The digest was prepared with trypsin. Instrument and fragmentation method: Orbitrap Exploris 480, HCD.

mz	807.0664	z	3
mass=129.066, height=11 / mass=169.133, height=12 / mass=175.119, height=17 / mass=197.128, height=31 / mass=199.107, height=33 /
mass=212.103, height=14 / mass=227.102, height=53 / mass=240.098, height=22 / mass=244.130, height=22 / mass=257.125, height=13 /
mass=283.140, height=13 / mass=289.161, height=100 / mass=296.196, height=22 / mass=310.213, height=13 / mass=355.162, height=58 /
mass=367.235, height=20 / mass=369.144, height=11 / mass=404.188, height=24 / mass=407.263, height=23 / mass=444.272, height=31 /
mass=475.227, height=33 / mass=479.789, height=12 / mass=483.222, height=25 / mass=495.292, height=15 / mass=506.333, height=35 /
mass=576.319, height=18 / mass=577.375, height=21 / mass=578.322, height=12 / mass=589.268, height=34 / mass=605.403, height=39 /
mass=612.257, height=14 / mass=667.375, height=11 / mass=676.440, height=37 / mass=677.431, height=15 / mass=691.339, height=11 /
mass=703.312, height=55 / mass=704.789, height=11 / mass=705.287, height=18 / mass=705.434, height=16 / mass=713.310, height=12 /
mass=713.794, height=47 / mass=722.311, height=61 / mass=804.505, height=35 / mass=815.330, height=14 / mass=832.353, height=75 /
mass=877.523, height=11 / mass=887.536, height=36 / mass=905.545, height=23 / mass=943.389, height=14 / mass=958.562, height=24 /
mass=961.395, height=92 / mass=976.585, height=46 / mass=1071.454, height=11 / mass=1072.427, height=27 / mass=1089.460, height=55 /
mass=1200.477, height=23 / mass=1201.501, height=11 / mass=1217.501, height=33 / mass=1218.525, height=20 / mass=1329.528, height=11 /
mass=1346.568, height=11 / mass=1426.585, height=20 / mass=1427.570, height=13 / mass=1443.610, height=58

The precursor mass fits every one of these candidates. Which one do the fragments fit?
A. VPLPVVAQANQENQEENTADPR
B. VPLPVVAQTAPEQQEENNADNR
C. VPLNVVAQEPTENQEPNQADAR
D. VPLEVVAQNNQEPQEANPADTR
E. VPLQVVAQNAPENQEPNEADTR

B.

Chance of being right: 0.99
Interpreted peaks:
- a2, 169.13
- y1, 175.12
- b2, 197.13
- int PE-CO, 199.11
- int PE, 227.10
- int QQ, 257.13
- y2, 289.16
- int PVV, 296.20
- b3, 310.21
- int PEQ, 355.16
- int PVVA, 367.24
- y3, 404.19
- b4, 407.26
- y4, 475.23
- int PEQQ, 483.22
- int PVVAQ, 495.29
- b5, 506.33
- int PLPVVA, 577.38
- y5, 589.27
- b6, 605.40
- b7, 676.44
- y6, 703.31
- y12-H2O^2+, 713.31
- y12-NH3^2+, 713.79
- y12^2+, 722.31
- b8, 804.51
- y7-NH3, 815.33
- y7, 832.35
- b9-H2O, 887.54
- b9, 905.55
- y8-H2O, 943.39
- b10-H2O, 958.56
- y8, 961.40
- b10, 976.59
- y9-H2O, 1071.45
- y9-NH3, 1072.43
- y9, 1089.46
- y10-NH3, 1200.48
- y10, 1217.50
- y11-NH3, 1329.53
- y11, 1346.57
- y12-NH3, 1426.59
- y12, 1443.61